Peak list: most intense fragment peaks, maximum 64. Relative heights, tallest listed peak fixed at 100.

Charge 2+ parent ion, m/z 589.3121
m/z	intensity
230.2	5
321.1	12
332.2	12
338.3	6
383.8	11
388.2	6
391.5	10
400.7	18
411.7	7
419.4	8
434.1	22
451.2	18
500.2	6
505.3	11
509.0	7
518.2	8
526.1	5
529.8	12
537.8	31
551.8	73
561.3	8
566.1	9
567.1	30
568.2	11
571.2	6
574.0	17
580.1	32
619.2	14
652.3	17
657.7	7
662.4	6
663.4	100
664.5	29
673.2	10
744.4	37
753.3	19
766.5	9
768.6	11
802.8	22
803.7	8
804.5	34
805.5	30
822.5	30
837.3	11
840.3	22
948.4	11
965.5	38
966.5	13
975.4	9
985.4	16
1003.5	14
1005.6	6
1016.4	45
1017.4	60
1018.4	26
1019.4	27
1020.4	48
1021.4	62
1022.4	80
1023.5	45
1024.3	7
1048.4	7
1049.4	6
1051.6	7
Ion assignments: y2 = 338.3 | y4 = 526.1 | y5 = 673.2 | y6 = 744.4 | b1 = 434.1 | b2 = 505.3 | b3 = 652.3 | b4 = 753.3 | b5 = 840.3 | b6 = 1003.5 | y2-NH3 = 321.1 | b5-H2O = 822.5 | b6-H2O = 985.4 | precursor-H2O 2+ = 580.1
Peptide: (itraq8)-EAFTSYR, probability 0.90
Error: +1.2 ppm
Cleavages seen: 6 of 6
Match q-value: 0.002
Species: Saccharomyces cerevisiae
Neutral mass: 1176.610 Da
Stretches of unproven order: none

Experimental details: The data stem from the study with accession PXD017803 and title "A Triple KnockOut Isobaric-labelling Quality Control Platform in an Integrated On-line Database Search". Source organism: Saccharomyces cerevisiae. Protein digestion was performed with trypsin. Ion dissociation was performed by CID. Expect fragment mass errors of up to 0.5 m/z.